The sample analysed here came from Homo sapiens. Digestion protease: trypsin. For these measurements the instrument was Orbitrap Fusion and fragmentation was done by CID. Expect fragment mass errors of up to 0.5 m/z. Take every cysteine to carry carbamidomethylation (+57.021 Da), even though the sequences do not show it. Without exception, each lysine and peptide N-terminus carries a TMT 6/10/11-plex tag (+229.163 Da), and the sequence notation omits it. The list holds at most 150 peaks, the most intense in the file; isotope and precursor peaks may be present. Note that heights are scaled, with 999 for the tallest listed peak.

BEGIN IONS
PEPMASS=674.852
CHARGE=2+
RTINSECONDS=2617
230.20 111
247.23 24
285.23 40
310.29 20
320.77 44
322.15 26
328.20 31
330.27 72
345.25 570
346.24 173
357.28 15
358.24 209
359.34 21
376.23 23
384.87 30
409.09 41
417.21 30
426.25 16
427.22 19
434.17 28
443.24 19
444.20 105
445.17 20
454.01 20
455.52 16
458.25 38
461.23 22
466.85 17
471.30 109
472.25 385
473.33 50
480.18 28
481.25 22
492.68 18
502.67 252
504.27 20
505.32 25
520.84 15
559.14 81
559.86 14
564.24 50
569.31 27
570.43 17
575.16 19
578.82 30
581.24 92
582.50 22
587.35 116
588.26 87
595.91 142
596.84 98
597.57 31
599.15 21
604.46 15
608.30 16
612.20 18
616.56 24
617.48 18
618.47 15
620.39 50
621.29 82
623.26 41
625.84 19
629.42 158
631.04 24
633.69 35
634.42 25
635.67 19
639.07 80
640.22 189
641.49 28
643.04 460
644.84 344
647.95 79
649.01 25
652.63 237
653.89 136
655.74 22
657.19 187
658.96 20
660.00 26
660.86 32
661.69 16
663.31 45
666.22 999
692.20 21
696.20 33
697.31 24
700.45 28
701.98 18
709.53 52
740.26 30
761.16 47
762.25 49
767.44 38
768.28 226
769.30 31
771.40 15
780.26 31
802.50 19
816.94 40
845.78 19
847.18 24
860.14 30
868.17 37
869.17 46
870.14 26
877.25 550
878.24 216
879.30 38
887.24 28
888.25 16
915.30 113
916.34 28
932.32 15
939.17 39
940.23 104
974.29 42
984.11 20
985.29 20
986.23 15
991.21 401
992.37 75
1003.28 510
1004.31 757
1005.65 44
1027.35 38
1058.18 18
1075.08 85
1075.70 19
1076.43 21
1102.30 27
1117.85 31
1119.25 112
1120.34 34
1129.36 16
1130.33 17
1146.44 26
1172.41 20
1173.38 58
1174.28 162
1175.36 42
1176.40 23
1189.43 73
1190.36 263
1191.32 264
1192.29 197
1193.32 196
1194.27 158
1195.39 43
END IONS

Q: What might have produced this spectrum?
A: QNPAQFCVR (0.99)

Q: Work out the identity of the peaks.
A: 358.24 (b1) | 359.34 (b1 isotope) | 434.17 (y3) | 444.20 (a2) | 472.25 (b2) | 473.33 (b2 isotope) | 569.31 (b3) | 581.24 (y4) | 623.26 (b4-NH3) | 640.22 (b4) | 692.20 (y5-NH3) | 768.28 (b5) | 769.30 (b5 isotope) | 780.26 (y6) | 877.25 (y7) | 878.24 (y7 isotope) | 915.30 (b6) | 916.34 (b6 isotope) | 974.29 (y8-NH3) | 991.21 (y8) | 992.37 (y8 isotope) | 1174.28 (b8) | 1175.36 (b8 isotope)

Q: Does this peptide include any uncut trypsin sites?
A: None present.

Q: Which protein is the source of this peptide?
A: Reticulophagy regulator 2 (RETREG2, Q8NC44), residues 181 to 189.